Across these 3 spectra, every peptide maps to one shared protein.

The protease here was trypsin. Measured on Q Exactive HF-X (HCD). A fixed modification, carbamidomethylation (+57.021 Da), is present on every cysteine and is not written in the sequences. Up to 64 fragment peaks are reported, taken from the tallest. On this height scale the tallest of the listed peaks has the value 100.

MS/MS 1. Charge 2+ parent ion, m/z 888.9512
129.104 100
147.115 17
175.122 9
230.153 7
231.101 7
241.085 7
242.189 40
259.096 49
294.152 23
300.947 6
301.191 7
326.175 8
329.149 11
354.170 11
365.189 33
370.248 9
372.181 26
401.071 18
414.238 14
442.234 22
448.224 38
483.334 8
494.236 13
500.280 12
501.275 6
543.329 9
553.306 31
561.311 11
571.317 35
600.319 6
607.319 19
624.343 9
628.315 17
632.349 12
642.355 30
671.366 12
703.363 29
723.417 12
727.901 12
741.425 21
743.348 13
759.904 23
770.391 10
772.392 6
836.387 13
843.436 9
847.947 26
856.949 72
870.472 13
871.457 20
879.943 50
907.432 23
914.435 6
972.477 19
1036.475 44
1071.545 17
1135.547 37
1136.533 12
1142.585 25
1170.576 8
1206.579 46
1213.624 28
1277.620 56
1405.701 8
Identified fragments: [(129.104, "y1-H2O"), (147.115, "y1"), (230.153, "y2-CH4SO"), (231.101, "a2"), (241.085, "b2-H2O"), (242.189, "int(LK)"), (259.096, "b2"), (294.152, "y2"), (301.191, "y3-CH4SO"), (354.170, "b3-H2O"), (365.189, "y3"), (370.248, "int(KAAV)"), (372.181, "b3"), (494.236, "y4"), (500.280, "b4"), (553.306, "b5-H2O"), (571.317, "b5"), (607.319, "y5"), (624.343, "b6-H2O"), (642.355, "b6"), (671.366, "y13-CH4SO++"), (703.363, "y13++"), (723.417, "b7-H2O"), (727.901, "y14-CH4SO++"), (741.425, "b7"), (759.904, "y14++"), (772.392, "y7-CH4SO"), (836.387, "y7"), (843.436, "y8-CH4SO"), (856.949, "prec-CH4SO++"), (870.472, "b8"), (879.943, "prec-H2O++"), (907.432, "y8"), (972.477, "y9-CH4SO"), (1036.475, "y9"), (1071.545, "y10-CH4SO"), (1135.547, "y10"), (1142.585, "a11"), (1170.576, "b11"), (1206.579, "y11"), (1213.624, "y12-CH4SO"), (1277.620, "y12")]
Assignment: EELKAAVEANDLEAM[Oxidation]K
Assignment confidence: confident, 99%

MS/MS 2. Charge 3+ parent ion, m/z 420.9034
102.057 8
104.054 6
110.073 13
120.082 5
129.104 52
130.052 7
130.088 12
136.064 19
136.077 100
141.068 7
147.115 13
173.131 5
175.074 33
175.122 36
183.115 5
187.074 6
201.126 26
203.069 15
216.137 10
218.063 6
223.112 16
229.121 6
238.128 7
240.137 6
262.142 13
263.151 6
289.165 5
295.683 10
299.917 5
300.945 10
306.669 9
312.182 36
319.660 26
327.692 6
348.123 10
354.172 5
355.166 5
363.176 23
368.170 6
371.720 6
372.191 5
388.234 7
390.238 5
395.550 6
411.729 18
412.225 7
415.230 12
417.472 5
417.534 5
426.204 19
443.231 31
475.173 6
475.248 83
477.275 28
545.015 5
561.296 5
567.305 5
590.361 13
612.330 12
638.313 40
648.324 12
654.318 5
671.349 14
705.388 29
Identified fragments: [(102.057, "immonium E"), (129.104, "y1-H2O"), (130.088, "y1-NH3"), (147.115, "y1"), (240.137, "b2-H2O"), (262.142, "y2"), (295.683, "y5++"), (355.166, "b3-NH3"), (372.191, "b3"), (390.238, "y3"), (415.230, "prec-NH3+++"), (426.204, "b4-NH3"), (443.231, "b4"), (477.275, "y4"), (590.361, "y5"), (654.318, "b6-NH3"), (671.349, "b6"), (705.388, "y6")]
Assignment: KENAIDLSKDK
Assignment confidence: confident, 99%

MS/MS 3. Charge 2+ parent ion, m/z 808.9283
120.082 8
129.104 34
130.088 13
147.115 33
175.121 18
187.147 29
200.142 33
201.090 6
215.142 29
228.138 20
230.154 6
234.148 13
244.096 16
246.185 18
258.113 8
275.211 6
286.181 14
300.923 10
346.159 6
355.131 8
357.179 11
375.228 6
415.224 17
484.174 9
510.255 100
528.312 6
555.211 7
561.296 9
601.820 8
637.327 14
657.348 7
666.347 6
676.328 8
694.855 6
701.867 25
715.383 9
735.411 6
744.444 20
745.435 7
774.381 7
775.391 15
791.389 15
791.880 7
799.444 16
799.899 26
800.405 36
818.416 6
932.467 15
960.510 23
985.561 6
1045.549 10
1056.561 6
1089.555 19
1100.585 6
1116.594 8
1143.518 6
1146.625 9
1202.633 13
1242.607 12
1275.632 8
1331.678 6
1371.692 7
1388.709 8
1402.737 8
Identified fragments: [(129.104, "y1-H2O"), (130.088, "y1-NH3"), (147.115, "y1"), (187.147, "a2"), (215.142, "b2"), (246.185, "y2"), (286.181, "b3"), (375.228, "y3"), (415.224, "b4"), (528.312, "b5"), (561.296, "y5"), (601.820, "y11++"), (657.348, "b6"), (666.347, "y12++"), (676.328, "y6"), (701.867, "y13++"), (775.391, "y7"), (960.510, "y9"), (1056.561, "b10"), (1089.555, "y10"), (1202.633, "y11"), (1331.678, "y12"), (1371.692, "b13"), (1402.737, "y13")]
Assignment: TLAELEGKVDADEVK
Assignment confidence: fairly confident, 90%

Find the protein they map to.
Chaperone protein DnaK (dnaK, A0AAW9JWT8, Carnobacterium maltaromaticum).

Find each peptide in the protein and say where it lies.
KENAIDLSKDK (217-227), TLAELEGKVDADEVK (520-534), EELKAAVEANDLEAMK (541-556).

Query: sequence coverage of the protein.
7% of the protein: 42 of 610 residues.